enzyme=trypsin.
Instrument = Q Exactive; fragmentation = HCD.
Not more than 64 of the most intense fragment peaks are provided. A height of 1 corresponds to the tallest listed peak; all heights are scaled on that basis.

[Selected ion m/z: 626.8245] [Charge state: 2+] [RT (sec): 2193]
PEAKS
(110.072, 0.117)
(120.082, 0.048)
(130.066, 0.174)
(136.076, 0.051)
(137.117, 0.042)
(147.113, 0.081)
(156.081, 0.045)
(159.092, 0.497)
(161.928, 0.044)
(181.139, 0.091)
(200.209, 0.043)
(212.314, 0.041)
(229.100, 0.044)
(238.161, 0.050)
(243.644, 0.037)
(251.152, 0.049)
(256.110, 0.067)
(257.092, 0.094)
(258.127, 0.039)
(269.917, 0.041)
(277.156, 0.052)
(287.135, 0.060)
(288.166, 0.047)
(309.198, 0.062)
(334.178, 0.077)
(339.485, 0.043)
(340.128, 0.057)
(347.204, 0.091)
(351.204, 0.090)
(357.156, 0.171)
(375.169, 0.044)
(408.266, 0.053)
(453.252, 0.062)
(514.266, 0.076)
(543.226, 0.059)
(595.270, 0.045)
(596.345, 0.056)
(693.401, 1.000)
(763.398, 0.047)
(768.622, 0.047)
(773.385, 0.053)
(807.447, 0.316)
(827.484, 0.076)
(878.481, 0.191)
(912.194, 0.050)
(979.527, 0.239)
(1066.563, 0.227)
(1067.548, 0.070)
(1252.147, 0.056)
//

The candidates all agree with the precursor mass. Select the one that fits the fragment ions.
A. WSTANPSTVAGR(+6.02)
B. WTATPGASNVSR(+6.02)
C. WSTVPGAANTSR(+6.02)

The answer is A.

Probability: 0.99
Identified fragments:
* 159.092 = immonium W
* 181.139 = y1
* 238.161 = y2
* 256.110 = b2-H2O
* 287.135 = internal-TAN
* 309.198 = y3
* 347.204 = y7(2+)
* 357.156 = b3-H2O
* 375.169 = b3
* 408.266 = y4
* 543.226 = b5-NH3
* 596.345 = y6
* 693.401 = y7
* 807.447 = y8
* 878.481 = y9
* 979.527 = y10
* 1066.563 = y11